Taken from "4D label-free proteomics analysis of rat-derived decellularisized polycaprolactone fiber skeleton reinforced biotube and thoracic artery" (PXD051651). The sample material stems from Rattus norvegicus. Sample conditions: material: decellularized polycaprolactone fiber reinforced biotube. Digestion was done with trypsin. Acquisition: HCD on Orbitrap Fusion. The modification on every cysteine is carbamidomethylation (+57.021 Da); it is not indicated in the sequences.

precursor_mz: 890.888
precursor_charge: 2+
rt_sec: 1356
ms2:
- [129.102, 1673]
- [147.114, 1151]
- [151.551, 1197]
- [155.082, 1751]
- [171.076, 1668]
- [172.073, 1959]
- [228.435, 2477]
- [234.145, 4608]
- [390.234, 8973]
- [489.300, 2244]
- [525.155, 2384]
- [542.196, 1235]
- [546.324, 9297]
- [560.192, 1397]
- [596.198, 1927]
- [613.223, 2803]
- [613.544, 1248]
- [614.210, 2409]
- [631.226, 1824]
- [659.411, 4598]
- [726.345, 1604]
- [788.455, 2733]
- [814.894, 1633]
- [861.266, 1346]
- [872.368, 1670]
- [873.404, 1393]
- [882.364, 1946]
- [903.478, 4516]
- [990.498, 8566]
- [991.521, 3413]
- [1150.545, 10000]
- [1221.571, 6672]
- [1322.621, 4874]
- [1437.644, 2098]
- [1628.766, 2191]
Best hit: GDNGDTACSN[Deamidated]EIGVGVSK
Reliability: 98%
Mods: deamidation on N10
Molecular formula: C69H113N21O32S
Calculated monoisotopic mass: 1779.7581 Da
Cleavages seen: 13 of 17
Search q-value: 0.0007
Protein: Fibrillin-1 (Fbn1, A6HPX0)
Stretches of unproven order: G1-G4, G15-V16
Peaks accounted for: 129.10 [y1-H2O]; 147.11 [y1]; 172.07 [internal NG]; 234.15 [y2]; 390.23 [y4]; 489.30 [y5]; 546.32 [y6]; 560.19 [b6]; 613.22 [b7-H2O]; 614.21 [b7-NH3]; 631.23 [b7]; 659.41 [y7]; 788.46 [y8]; 861.27 [b9-NH3]; 882.36 [p-NH3 2+]; 903.48 [y9]; 990.50 [y10]; 1150.55 [y11]; 1221.57 [y12]; 1322.62 [y13]; 1437.64 [y14]